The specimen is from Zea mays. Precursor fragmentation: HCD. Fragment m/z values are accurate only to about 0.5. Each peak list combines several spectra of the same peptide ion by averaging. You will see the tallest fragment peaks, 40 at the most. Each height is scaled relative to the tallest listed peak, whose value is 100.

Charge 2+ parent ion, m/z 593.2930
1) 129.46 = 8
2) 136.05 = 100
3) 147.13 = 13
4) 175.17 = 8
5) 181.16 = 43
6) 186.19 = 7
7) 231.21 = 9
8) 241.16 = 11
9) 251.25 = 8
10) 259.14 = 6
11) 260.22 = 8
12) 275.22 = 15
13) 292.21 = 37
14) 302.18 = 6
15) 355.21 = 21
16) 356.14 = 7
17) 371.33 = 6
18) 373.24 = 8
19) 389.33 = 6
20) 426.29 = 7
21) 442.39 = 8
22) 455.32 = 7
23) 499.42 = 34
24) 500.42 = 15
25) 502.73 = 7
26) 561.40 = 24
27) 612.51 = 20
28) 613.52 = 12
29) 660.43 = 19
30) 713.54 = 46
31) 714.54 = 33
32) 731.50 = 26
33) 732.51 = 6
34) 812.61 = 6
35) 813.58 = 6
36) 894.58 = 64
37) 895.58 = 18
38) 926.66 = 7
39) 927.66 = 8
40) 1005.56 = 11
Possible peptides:
* YQYAVGDELK (near certain, 99%)
Mods: none; Molecular formula: C54H80N12O18; Monoisotopic mass: 1184.5714 Da; Matched intensity: 37%; Backbone bonds with an ion: 7 of 9; Residues whose order the peaks leave open: Y1-Q2, G6-D7
Assignments:
894.58: y8
292.21: b2
731.50: y7
561.40: y5
660.43: y6
895.58: y8 isotope
275.22: b2-NH3
147.13: y1
1005.56: y9-NH3
260.22: y2
455.32: b3
389.33: y3
371.33: y3-H2O
732.51: y7 isotope